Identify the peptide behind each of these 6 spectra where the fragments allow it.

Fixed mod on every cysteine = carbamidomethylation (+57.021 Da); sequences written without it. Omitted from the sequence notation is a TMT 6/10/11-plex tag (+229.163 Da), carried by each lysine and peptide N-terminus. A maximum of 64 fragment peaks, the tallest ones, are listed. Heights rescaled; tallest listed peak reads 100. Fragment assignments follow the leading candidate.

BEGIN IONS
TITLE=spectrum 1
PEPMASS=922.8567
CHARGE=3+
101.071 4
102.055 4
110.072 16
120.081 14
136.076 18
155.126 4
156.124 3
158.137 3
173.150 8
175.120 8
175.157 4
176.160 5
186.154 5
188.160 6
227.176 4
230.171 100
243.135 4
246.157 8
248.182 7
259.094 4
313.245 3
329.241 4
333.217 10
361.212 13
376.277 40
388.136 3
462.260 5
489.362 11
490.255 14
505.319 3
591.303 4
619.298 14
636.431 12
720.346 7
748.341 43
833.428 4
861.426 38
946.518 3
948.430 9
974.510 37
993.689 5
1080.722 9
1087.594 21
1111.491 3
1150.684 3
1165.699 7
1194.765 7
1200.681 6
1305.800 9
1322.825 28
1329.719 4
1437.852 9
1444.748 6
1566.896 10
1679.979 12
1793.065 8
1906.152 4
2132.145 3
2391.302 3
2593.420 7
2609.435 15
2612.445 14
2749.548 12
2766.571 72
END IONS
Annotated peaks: y1 +K 376.277, y2 +I 489.362, y3 +F 636.431, y4 +K 993.689, y5 +S 1080.722, y6 +N 1194.765, y7 +Q 1322.825, y8 +D 1437.852, y9 +E 1566.896, y10 +L 1679.979, y11 +L 1793.065, y12 +L 1906.152, b1 +M 361.212, b2 +E 490.255, b3 +E 619.298, b4 +E 748.341, b5 +I 861.426, b6 +L 974.510, b7 +L 1087.594, b8 +L 1200.681, b9 +E 1329.719, b10 +D 1444.748, b16 2391.302, y7-NH3 1305.800, a1 333.217, a2 462.260, a3 591.303, a4 720.346, a5 833.428, a6 946.518, prec 2766.571, int. IL 227.176, int. EI 243.135, int. EE 259.094, int. EEE 388.136, immonium Q 101.071, immonium E 102.055, immonium F 120.081, intact tag 230.171
Ranked matches:
1. MEEEILLLEDQNSKFIK (0.99)
Monoisotopic mass: 2765.5494 Da
Precursor mass error: -0.4 ppm
Protein's organism: Homo sapiens

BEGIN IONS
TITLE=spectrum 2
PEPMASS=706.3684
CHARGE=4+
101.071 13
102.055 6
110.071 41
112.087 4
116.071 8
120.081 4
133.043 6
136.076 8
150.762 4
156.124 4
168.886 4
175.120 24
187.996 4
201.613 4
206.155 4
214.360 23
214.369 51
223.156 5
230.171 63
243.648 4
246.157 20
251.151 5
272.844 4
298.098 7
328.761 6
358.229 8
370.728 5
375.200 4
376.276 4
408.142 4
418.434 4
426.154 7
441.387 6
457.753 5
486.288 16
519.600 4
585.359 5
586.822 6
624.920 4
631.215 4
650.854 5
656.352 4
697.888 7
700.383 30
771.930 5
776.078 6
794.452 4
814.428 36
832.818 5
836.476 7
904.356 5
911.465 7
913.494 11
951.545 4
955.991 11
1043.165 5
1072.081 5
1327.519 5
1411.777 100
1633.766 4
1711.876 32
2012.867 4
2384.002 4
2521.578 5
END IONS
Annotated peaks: y1 +R 175.120, y2 +A 246.157, y3 +E 375.200, y10²⁺ 586.822, y11²⁺ +Q 650.854, b1 +Q 358.229, b2 +Q 486.288, b3 +V 585.359, b4 +D 700.383, b5 +N 814.428, b6 +V 913.494, y15-NH3²⁺ 911.465, int. QCH 426.154, immonium Q 101.071, immonium E 102.055, immonium H 110.071, immonium R-NH3 112.087, immonium C(cam) 133.043, intact tag 230.171
Ranked matches:
1. QQVDNVAQCHIQLAQSLREEAR (0.99)
Monoisotopic mass: 2821.4456 Da
Precursor mass error: -0.4 ppm
Protein's organism: Homo sapiens

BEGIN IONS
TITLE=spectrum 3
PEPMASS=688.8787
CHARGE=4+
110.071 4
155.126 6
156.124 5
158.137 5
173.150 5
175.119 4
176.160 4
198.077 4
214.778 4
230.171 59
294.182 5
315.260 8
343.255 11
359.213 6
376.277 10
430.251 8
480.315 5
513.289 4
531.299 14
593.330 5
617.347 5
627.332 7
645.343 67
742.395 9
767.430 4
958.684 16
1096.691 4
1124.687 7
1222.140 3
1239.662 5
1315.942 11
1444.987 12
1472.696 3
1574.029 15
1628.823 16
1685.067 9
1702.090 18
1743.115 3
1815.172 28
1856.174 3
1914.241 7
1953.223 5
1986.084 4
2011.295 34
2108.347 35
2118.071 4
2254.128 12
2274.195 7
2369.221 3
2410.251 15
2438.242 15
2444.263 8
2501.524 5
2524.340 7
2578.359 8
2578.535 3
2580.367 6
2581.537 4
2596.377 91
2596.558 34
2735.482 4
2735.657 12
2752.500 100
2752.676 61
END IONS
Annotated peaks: y1 +K 376.277, y3 +CG 593.330, y6 +CKE 1239.662, y9 +PYE 1628.823, y10 +K 1986.084, y14 2410.251, b1 +I 343.255, b2 +H 480.315, b5 +TGE 767.430, b6 +K 1124.687, a1 315.260, a6 1096.691, prec 2752.500, immonium H 110.071, intact tag 230.171
Ranked matches:
1. IHTGEKPYECKECGK (0.45)
2. LHTGEKPYECKECGK (0.45)

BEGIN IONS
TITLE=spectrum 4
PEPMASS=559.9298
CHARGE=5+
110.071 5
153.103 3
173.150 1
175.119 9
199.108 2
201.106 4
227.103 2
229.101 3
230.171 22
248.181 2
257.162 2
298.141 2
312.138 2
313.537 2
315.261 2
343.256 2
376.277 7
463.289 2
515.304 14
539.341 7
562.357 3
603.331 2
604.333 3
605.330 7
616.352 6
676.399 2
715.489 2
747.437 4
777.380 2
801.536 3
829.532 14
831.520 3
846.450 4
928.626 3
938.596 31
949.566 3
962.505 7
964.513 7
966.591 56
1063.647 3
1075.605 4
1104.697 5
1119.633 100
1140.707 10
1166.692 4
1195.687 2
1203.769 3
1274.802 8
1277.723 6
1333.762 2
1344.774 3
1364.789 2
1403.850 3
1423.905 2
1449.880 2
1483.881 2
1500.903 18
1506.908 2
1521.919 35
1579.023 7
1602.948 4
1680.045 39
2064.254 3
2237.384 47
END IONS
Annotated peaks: y1 +K 376.277, y2 +W 562.357, y3 +N 676.399, y4 +A 747.437, y5 +K 1104.697, y6 +V 1203.769, y7 +A 1274.802, y8 +E 1403.850, y9 +P 1500.903, b2 +QK 715.489, b3 +N 829.532, b4 +H 966.591, b5 +P 1063.647, y9-NH3 1483.881, b4-NH3 949.566, b7-H2O 1277.723, a3 801.536, a4 938.596, int. PEA 298.141, immonium H 110.071, intact tag 230.171
Ranked matches:
1. QKNHPMTPEAVKANWK (0.99)
Monoisotopic mass: 2794.6088 Da
Precursor mass error: +1.4 ppm
Protein's organism: Homo sapiens

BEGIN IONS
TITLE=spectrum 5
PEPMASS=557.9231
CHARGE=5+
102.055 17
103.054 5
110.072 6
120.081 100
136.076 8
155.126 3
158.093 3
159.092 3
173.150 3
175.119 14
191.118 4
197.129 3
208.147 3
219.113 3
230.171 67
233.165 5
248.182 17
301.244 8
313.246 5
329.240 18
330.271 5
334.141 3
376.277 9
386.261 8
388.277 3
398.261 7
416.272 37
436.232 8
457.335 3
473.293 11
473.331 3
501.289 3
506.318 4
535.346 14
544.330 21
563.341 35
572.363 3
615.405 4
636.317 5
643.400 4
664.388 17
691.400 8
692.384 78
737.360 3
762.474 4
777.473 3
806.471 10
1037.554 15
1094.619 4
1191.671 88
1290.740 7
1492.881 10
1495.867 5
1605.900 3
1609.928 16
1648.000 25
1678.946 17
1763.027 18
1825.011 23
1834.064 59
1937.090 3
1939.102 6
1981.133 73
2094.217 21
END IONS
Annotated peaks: y1 +R 175.119, y3 +NF 436.232, y5 +AE 636.317, y6 +T 737.360, y7 +K 1094.619, y8 +P 1191.671, y9 +V 1290.740, y10 +K 1648.000, y11 +D 1763.027, y12 +A 1834.064, y13 +F 1981.133, y14 +L 2094.217, b1 +V 329.240, b2 +S 416.272, b3 +F 563.341, b4 +E 692.384, b9 1495.867, y1-NH3 158.093, b2-H2O 398.261, a1 301.244, a2 388.277, a3 535.346, a4 664.388, int. FA-CO 191.118, int. VP 197.129, int. FA 219.113, int. FAD 334.141, int. KV 457.335, int. DK 473.293, int. ADK 544.330, int. DKV 572.363, int. ADKV 643.400, int. FADK 691.400, immonium E 102.055, immonium F 120.081, intact tag 230.171
Ranked matches:
1. VSFELFADKVPKTAENFR (0.99)
Monoisotopic mass: 2784.5783 Da
Precursor mass error: +0.3 ppm
Protein's organism: Homo sapiens

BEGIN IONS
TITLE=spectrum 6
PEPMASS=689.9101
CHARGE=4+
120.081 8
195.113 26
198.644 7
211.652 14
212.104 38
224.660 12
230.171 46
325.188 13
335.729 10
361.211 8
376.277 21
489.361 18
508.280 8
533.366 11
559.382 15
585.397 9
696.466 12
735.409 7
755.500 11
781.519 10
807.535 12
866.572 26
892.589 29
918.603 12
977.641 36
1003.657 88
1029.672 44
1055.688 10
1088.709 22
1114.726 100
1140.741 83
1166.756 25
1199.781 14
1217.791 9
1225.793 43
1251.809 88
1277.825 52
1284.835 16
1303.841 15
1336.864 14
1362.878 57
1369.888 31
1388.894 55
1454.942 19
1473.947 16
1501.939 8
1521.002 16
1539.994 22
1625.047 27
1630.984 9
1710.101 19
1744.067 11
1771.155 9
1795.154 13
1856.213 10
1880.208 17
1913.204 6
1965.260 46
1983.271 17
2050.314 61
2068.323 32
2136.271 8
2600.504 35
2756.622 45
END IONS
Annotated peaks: y1 +K 376.277, y2 +L 489.361, y7 1521.002, y13 2136.271, b1 +M 361.211, b2 +F 508.280, b5 +IGG 735.409, prec 2756.622, immonium F 120.081, intact tag 230.171
Ranked matches:
1. MFIGGLSWDTTKKDLK (0.90)
Monoisotopic mass: 2755.6118 Da
Precursor mass error: -0.2 ppm
Protein's organism: Homo sapiens

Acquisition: Organism: Homo sapiens. Digestion enzyme: trypsin. Spectrometer: Q Exactive HF-X. The software merged each recognised isotope cluster into one peak at charge 1.